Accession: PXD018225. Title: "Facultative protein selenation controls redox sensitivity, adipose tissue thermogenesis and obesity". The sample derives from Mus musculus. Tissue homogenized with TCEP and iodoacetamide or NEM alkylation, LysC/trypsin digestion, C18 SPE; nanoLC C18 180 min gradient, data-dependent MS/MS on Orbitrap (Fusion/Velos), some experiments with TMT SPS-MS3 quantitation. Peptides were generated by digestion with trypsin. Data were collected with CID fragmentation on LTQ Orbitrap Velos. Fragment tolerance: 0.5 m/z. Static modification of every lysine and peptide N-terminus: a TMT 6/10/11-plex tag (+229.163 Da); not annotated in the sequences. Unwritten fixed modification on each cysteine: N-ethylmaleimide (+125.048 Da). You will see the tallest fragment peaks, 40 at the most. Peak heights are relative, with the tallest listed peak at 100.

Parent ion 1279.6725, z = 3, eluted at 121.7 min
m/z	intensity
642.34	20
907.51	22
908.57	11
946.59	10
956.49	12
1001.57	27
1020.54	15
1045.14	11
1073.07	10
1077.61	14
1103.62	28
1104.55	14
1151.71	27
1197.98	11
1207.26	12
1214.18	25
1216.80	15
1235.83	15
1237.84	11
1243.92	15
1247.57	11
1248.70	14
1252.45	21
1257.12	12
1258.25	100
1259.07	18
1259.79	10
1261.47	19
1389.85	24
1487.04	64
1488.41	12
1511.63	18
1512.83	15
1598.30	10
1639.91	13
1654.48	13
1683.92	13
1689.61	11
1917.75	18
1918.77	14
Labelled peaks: 1103.62: b8, 907.51: y8, 642.34: y6, 1020.54: y9, 1104.55: b8 M+1, 1683.92: b14, 1654.48: b29²⁺, 1639.91: y31²⁺, 956.49: b7, 1247.57: y11, 908.57: y8 M+1, 1259.79: b22²⁺, 1598.30: b28²⁺
Best match: QLSPTEAFPVLVGDM(ox)DNSGSLNAQVIHQLSPGLR as its M+1 isotope [60%]; QLSPTEAFPVLVGDM(ox)DNSGSLN(deam)AQVIHQLSPGLR [10%]; QLSPTEAFPVLVGDM(ox)DN(deam)SGSLNAQVIHQLSPGLR [10%]; QLSPTEAFPVLVGDM(ox)DNSGSLNAQ(deam)VIHQLSPGLR [5%]; other [15%]
From protein: Mitochondrial import receptor subunit TOM40 homolog (Tomm40, Q9QYA2)
Protein's organism: Mus musculus
Precursor neutral mass: 3835.996 Da (M+1 peak)